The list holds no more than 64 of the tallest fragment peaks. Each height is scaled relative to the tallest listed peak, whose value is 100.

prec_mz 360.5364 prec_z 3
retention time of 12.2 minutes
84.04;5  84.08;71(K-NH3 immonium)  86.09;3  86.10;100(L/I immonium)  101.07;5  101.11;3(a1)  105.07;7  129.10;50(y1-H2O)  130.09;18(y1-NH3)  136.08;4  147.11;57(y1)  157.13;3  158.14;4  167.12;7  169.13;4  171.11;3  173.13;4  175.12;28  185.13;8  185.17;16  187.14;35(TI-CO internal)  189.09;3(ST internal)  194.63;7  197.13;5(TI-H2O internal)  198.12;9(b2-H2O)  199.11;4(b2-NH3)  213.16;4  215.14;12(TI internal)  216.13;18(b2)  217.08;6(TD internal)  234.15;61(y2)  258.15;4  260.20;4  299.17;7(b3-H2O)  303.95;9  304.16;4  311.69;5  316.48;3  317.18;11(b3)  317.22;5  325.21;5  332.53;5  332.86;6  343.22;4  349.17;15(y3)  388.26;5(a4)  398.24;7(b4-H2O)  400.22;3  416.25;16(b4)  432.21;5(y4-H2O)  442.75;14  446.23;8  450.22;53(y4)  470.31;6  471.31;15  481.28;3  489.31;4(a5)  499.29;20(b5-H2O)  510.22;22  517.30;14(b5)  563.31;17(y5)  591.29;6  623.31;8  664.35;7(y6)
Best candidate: KSTVTITDSK
Confidence in the match: high
Monoisotopic mass: 1078.5870 Da; Bonds covered: 8 of 9

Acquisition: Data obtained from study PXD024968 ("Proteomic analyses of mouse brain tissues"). Source organism: Mus musculus. Cleavage enzyme: trypsin. For these measurements the instrument was Q Exactive HF and fragmentation was done by HCD.